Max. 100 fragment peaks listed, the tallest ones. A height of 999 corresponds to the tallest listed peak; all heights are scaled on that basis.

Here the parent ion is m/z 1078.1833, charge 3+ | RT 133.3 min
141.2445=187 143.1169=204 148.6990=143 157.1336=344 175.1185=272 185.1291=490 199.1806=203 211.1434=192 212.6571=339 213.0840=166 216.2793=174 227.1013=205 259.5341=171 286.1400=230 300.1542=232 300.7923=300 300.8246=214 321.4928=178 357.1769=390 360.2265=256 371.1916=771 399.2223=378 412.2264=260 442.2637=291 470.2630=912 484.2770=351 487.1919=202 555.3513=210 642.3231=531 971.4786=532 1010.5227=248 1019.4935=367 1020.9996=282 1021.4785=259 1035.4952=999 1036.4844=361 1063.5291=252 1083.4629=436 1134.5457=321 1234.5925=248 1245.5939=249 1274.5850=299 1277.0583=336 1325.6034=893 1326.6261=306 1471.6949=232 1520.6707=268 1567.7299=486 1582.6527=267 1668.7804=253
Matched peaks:
ion	m/z
y3	412.2264
y7	1010.5227
y12	1567.7299
y17 2+	1035.4952
y21 2+	1277.0583
y22 2+	1325.6034
b2	185.1291
b4	399.2223
b5	470.2630
a2	157.1336
a5	442.2637
VDA internal	286.1400
DAL internal	300.1542
Candidates:
#1 AIVDALPPPC(+57.02)ESAC(+57.02)ALPMDVDKWFHHQK (highly likely, 90%)
Precursor mass error: -0.7 ppm; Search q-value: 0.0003

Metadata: Organism: Rattus norvegicus. Sample details: strain: Sprague-Dawley; material: liver; treatment: none (standard diet alone); dose: 0 mg/kg body weight; medium: standard diet; time: 12 weeks. The proteins were cleaved with trypsin. Fragmentation by HCD; spectra measured on Q Exactive.